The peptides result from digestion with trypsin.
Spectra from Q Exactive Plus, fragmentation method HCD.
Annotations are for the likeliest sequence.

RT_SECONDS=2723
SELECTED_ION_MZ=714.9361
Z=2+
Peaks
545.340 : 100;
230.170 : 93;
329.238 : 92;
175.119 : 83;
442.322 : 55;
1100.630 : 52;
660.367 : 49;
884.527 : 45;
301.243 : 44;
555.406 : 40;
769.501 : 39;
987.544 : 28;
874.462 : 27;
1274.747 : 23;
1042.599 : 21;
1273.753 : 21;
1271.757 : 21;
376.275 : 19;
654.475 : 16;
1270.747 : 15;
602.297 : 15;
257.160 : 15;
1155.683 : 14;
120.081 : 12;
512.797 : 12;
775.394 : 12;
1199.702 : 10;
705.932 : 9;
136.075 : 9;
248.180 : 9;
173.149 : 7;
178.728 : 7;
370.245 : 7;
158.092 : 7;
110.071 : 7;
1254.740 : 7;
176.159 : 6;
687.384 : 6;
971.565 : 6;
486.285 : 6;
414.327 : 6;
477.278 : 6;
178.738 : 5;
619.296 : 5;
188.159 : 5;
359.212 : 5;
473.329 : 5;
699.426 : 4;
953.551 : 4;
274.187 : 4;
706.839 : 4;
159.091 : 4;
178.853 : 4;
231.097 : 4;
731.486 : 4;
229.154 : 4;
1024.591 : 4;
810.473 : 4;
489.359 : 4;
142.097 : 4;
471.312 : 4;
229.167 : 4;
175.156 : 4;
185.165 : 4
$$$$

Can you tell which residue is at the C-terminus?
R = arginine.

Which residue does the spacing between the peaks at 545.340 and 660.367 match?
The gap amounts to 115.027; the matching residue is aspartate (D) at residue mass 115.027.

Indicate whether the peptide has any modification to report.
Yes. Mods: a TMT 6/10/11-plex tag on the N-terminus.

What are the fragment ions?
y1-NH3 = 158.092, y1 = 175.119, whole tag = 230.170, y2-NH3 = 257.160, y2 = 274.187, a1 = 301.243, b1 = 329.238, y3-NH3 = 370.245, a2 = 414.327, b2 = 442.322, y5 = 545.340, b3 = 555.406, b4 = 654.475, y6 = 660.367, prec-H2O^2 = 705.932, b5 = 769.501, y7 = 775.394, y8 = 874.462, b6 = 884.527, b7-H2O = 953.551, b7 = 971.565, y9 = 987.544, b8-H2O = 1024.591, b8 = 1042.599, y10 = 1100.630, b9 = 1155.683, b10 = 1254.740

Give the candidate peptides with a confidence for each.
* [+229.1629]-VLIVDDSALVR (99%)